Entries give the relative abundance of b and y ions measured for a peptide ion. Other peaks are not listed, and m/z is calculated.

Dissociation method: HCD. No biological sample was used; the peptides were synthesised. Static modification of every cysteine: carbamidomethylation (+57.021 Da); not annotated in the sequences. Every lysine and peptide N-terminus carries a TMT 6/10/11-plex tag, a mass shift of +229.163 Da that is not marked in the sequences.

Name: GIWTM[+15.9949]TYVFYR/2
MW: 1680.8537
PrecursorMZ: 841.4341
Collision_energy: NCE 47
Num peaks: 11
175.119 64 y1
287.192 100 b1
338.182 13 y2
400.276 62 b2
485.251 9 y3
584.319 4 y4
586.355 31 b3
687.403 28 b4
747.382 26 y5
834.438 3 b5
848.430 7 y6

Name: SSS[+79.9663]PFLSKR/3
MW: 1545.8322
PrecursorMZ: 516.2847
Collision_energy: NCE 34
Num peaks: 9
175.119 8 y1
266.692 2 y2++
310.208 8 y3++
317.202 2 b1
366.750 7 y4++
404.234 1 b2
440.284 1 y5++
488.811 100 y6++
815.354 2 b5

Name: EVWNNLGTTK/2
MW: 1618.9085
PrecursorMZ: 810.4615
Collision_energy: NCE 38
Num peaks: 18
359.213 100 b1
376.276 34 y1
458.281 64 b2
477.323 23 y2
578.371 15 y3
635.393 45 y4
644.361 22 b3
748.477 17 y5
758.403 21 b4
862.520 13 y6
872.446 24 b5
976.562 15 y7
985.530 10 b6
1042.552 5 b7
1143.600 3 b8
1162.642 14 y8
1244.647 3 b9
1261.710 6 y9

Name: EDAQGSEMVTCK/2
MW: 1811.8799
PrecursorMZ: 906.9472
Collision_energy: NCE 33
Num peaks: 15
359.213 25 b1
376.276 38 y1
474.240 100 b2
536.306 34 y2
545.277 30 b3
637.354 60 y3
673.335 42 b4
736.422 13 y4
867.463 24 y5
946.432 32 b7
996.506 9 y6
1077.472 35 b8
1140.559 29 y8
1339.655 18 y10
1454.682 13 y11

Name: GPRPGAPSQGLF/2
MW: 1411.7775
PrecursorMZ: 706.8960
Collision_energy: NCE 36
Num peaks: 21
166.086 16 y1
279.170 5 y2
287.192 8 b1
383.232 5 b6++
431.758 7 b7++
475.274 9 b8++
515.277 2 y10++
539.304 36 b9++
540.346 10 b3
567.815 100 b10++
624.357 31 b11++
648.335 8 y6
694.420 3 b5
765.457 17 b6
873.446 8 y9
949.542 11 b8
1029.548 3 y10
1077.600 9 b9
1126.600 8 y11
1134.622 34 b10
1247.706 3 b11